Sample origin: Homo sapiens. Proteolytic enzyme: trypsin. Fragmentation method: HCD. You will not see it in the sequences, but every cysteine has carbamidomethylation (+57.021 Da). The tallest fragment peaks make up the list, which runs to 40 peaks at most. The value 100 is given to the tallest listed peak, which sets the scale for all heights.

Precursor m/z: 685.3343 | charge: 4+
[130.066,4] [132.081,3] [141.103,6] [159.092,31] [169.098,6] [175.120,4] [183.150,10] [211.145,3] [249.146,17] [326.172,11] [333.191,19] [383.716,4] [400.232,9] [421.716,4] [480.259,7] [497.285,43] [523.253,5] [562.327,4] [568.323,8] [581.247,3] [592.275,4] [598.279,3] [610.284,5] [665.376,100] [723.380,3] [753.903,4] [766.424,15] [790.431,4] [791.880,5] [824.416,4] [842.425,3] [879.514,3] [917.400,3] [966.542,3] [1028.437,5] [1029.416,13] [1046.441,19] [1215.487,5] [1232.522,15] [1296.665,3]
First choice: QNAHFSTMEWPIDGGTSLTPAPPQR
Match confidence: confident, 99%
Other possibilities: none
Matched intensity: 88%
Bonds covered: 13 of 24
Source protein: LLGL scribble cell polarity complex component 2 (LLGL2, Q6P1M3)
Location: 411-435
Protein's organism: Homo sapiens
Observed mass: 2737.308 Da
Peak annotations:
m/z 141.10: internal PA-CO
m/z 159.09: imm W
m/z 169.10: internal PA
m/z 175.12: y1
m/z 183.15: internal PI-CO
m/z 211.15: internal PI
m/z 249.15: y4²⁺
m/z 326.17: internal PID
m/z 333.19: y6²⁺
m/z 383.72: y7²⁺
m/z 400.23: y3
m/z 480.26: y4-NH3
m/z 497.29: y4
m/z 568.32: y5
m/z 581.25: b5-NH3
m/z 598.28: b5
m/z 665.38: y6
m/z 753.90: y15²⁺
m/z 766.42: y7
m/z 879.51: y8
m/z 917.40: b8
m/z 966.54: y9
m/z 1028.44: b9-H2O
m/z 1029.42: b9-NH3
m/z 1046.44: b9
m/z 1215.49: b10-NH3
m/z 1232.52: b10
m/z 1296.67: y13